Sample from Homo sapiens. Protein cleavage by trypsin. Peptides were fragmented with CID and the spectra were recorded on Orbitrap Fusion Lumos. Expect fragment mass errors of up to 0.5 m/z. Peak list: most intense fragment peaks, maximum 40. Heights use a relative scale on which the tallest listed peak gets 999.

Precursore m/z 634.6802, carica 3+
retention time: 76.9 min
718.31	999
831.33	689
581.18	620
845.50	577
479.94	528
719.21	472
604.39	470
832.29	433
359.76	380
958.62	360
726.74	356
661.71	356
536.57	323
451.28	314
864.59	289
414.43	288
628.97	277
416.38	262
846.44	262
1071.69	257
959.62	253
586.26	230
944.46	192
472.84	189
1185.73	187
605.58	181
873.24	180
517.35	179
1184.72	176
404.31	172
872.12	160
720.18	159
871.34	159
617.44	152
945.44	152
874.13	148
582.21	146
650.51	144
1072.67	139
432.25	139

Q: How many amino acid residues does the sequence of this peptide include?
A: It has 14 residues.

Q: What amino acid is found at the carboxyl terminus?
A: Arginine [R].

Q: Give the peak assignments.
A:
  432.25 y(3)
  581.18 y(4)
  718.31 y(5)
  359.76 y(5) 2+
  831.33 y(6)
  416.38 y(6) 2+
  944.46 y(7)
  472.84 y(7) 2+
  404.31 b(1)
  517.35 b(2)
  604.39 b(3)
  845.50 b(6)
  958.62 b(7)
  479.94 b(7) 2+
  1071.69 b(8)
  536.57 b(8) 2+
  1184.72 b(9)
  661.71 b(10) 2+
  864.59 b(13) 2+
  628.97 prec-H2O 3+
  582.21 y(4) iso1
  605.58 b(3) iso1
  719.21 y(5) iso1
  832.29 y(6) iso1
  846.44 b(6) iso1
  959.62 b(7) iso1
  1072.67 b(8) iso1

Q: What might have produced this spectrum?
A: (tmtpro)-VLSPSGLLIHC(mmts)QER [0.99]